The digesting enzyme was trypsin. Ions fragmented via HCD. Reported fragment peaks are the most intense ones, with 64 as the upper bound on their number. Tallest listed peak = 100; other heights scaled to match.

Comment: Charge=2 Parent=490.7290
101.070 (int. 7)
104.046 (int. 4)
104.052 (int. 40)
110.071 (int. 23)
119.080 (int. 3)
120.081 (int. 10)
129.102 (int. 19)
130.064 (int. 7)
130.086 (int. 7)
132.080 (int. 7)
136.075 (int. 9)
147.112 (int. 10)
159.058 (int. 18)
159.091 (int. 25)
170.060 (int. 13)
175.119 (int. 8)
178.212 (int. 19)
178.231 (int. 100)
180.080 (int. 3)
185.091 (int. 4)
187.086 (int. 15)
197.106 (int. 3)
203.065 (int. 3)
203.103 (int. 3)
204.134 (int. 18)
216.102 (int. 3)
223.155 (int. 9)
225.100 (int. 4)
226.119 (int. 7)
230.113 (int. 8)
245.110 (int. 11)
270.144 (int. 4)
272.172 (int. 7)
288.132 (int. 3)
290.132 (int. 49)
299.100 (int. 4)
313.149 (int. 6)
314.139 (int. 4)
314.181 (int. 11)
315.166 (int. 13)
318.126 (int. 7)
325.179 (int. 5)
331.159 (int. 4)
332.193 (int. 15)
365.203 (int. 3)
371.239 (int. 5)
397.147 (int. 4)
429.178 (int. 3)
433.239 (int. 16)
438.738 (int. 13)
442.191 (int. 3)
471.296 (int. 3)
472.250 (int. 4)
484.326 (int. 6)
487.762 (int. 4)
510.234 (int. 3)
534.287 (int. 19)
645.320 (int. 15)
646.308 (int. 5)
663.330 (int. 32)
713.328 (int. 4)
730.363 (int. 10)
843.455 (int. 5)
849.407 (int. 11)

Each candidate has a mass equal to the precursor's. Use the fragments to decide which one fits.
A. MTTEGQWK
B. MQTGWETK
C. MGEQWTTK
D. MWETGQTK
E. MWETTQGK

Selected: E, MWETTQGK. The b and y ion matches total 2 for A, 2 for B, 2 for C, 6 for D and 8 for E.

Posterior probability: 0.99
Peak labels:
* 101.070 = immonium Q
* 104.052 = immonium M
* 129.102 = y(1)-H2O
* 130.086 = y(1)-NH3
* 147.112 = y(1)
* 159.091 = immonium W
* 204.134 = y(2)
* 290.132 = a(2)
* 313.149 = int. TTQ-H2O
* 314.181 = y(3)-H2O
* 315.166 = y(3)-NH3
* 318.126 = b(2)
* 331.159 = int. TTQ
* 332.193 = y(3)
* 433.239 = y(4)
* 534.287 = y(5)
* 645.320 = y(6)-H2O
* 646.308 = y(6)-NH3
* 663.330 = y(6)
* 849.407 = y(7)